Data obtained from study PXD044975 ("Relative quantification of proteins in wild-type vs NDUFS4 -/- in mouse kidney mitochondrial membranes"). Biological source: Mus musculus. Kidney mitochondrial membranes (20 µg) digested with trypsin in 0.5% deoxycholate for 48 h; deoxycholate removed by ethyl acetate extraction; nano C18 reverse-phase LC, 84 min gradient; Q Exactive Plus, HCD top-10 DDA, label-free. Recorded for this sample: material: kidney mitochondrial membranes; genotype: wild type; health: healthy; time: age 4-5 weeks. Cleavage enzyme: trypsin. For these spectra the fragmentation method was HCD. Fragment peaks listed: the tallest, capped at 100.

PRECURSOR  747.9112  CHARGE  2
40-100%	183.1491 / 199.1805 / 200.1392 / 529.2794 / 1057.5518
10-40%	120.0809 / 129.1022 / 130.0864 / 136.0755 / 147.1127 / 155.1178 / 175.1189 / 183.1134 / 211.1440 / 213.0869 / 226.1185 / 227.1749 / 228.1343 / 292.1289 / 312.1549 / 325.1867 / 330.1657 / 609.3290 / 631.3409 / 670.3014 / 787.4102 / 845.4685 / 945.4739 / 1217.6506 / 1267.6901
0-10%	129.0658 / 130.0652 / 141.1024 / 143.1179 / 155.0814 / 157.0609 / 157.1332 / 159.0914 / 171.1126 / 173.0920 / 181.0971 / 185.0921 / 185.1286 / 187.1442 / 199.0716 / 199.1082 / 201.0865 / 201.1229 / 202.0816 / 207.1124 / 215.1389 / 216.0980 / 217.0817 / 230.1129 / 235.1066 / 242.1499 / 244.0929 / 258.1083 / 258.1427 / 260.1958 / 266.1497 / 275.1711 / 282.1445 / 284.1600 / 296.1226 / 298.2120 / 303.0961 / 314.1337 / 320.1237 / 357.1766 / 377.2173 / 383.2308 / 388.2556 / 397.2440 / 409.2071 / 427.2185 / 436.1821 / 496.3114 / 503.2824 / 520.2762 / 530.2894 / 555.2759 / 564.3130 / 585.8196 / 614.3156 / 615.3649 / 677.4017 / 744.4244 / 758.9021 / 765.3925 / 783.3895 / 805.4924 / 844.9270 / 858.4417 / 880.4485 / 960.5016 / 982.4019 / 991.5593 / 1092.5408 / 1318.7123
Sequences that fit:
1. NLPLPDTIQDIQK (0.99)
Elemental formula: C66H111N17O22; Error: -0.7 ppm; Explained intensity: 41%; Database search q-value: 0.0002; From protein: Solute carrier family 22 member 12 (Slc22a12, Q8CFZ5); Location: 520-532; Precursor neutral mass: 1493.808 Da
Assignments:
147.11 → y1
275.17 → y2
388.26 → y3
503.28 → y4
631.34 → y5
744.42 → y6
845.47 → y7
960.50 → y8
1057.55 → y9
529.28 → y9 2+
585.82 → y10 2+
1267.69 → y11
228.13 → b2
325.19 → b3
129.10 → y1-H2O
130.09 → y1-NH3
258.14 → y2-NH3
614.32 → y5-NH3
520.28 → y9-H2O 2+
200.14 → a2
296.12 → internal PDT-H2O
312.15 → internal DTI-H2O
314.13 → internal PDT
330.17 → internal DTI
357.18 → internal IQD
427.22 → internal LPDT
555.28 → internal PDTIQ
670.30 → internal PDTIQD